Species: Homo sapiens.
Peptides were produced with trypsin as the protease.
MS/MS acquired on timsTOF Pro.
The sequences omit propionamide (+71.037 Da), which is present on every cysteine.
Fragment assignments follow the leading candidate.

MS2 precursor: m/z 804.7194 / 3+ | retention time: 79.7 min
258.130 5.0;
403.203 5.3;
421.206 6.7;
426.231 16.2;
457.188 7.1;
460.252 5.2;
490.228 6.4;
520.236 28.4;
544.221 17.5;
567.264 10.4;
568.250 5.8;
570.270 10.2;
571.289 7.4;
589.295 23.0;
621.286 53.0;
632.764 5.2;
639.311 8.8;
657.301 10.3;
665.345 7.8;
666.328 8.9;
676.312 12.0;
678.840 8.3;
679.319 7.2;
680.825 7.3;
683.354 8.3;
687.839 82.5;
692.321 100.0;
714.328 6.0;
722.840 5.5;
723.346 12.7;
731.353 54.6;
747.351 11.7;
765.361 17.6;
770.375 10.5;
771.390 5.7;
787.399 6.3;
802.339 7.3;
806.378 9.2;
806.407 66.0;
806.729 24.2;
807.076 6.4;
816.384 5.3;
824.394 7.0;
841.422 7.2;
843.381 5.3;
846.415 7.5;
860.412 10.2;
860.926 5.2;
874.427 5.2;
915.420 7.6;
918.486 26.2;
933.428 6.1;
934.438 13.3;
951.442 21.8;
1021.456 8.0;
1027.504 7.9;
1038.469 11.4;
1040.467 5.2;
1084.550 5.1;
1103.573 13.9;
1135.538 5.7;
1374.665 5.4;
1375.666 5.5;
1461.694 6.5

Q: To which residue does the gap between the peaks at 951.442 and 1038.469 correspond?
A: Delta = 87.027; match: serine (S) (residue mass 87.032).

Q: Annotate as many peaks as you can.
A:
520.236: y5+
621.286: y6+ +T
692.321: y7+ +A
403.203: y8++ +L
918.486: y9+ +L
1103.573: y11+ +GQ
639.311: y12++ +C
1374.665: y13+ +P
687.839: y13++
1461.694: y14+ +S
731.353: y14++
824.394: y15++ +W
421.206: b4+
765.361: b7+ +CVA
951.442: b8+ +W
1038.469: b9+ +S
1135.538: b10+ +P
787.399: y8-H2O+
678.840: y13-H2O++
679.319: y13-NH3++
722.840: y14-NH3++
676.312: b6-H2O+
747.351: b7-H2O+
933.428: b8-H2O+
457.188: internal PCGQ
570.270: internal PCGQL
683.354: internal PCGQLL
1375.666: y13+ iso1

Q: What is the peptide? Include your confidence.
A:
1. GSIYCVAWSPCGQLLATGSNDK, probability 99%